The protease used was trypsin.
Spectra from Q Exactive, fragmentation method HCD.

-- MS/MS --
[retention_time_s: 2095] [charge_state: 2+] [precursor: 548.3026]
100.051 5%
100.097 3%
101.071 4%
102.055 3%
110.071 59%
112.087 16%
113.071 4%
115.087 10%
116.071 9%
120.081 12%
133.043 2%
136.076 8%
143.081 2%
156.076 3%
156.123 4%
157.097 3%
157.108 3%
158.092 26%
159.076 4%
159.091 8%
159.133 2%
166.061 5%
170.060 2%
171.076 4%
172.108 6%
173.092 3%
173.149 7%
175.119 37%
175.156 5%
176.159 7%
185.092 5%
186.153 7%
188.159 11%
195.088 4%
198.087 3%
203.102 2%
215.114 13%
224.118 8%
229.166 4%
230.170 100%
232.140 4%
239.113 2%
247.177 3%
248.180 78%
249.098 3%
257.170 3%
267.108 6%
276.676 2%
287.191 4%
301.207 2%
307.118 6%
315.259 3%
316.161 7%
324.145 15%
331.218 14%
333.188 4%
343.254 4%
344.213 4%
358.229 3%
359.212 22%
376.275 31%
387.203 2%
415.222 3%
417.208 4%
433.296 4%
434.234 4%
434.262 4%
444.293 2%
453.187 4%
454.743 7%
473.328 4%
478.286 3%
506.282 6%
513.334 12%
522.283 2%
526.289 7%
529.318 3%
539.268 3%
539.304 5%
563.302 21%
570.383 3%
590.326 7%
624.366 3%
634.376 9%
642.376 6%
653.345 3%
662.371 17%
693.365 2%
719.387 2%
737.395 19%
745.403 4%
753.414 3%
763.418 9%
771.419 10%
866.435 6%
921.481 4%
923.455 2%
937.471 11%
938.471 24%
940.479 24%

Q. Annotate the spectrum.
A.
mz,ion
102.06,imm(E)
112.09,imm(R-NH3)
120.08,imm(F)
157.11,y(1)-H2O
158.09,y(1)-NH3
175.12,y(1)
215.11,y(2)-NH3
230.17,whole tag
232.14,y(2)
316.16,y(3)-NH3
331.22,a(1)
333.19,y(3)
359.21,b(1)
417.21,y(4)-NH3
434.23,y(4)
478.29,a(2)
506.28,b(2)
563.30,b(3)
590.33,y(6)
634.38,a(4)
662.37,b(4)
719.39,y(7)-H2O
737.40,y(7)
745.40,b(5)-H2O
763.42,b(5)
921.48,b(7)

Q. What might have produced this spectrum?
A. (+229.16)-EFGVTTGR
Estimated probability: 99%

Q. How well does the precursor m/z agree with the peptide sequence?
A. m/z (calc) = 548.3034; error = -1.5 ppm.

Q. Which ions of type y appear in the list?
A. y1, y2, y3, y4, y6 and y7.

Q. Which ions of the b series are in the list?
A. b1, b2, b3, b4, b5 and b7.

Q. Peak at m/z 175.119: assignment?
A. Peak m/z 175.119 -> y(1): the last residue (R), charge 1+.